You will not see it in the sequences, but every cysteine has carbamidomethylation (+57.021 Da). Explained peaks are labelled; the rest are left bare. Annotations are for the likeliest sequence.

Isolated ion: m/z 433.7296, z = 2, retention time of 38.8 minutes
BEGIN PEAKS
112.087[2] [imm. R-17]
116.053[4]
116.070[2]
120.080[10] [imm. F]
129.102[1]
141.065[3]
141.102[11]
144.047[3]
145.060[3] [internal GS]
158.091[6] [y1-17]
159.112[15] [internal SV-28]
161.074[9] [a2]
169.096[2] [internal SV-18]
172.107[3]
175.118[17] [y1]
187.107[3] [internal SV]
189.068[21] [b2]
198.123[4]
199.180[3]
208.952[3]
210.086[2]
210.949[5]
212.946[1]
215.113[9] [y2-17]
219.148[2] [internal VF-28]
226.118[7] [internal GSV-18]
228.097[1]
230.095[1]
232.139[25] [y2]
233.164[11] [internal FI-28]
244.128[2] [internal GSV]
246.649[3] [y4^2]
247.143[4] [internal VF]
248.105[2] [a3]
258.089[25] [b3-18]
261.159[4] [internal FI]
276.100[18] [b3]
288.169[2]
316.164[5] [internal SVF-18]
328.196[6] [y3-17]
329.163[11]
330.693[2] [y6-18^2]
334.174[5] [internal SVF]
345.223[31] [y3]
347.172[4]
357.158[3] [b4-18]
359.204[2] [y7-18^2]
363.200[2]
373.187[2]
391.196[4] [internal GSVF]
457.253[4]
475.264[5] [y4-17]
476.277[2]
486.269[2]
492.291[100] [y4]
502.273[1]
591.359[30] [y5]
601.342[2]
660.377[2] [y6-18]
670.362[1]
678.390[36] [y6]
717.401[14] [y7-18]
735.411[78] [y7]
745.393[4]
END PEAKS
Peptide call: MGSVFIGR
ID confidence: 0.99
Mods: none; Formula: C38H63N11O10S; Mass error: -3.9 ppm; Cleavages seen: 7 of 7

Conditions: Species sampled: Homo sapiens. Precursors were fragmented using HCD.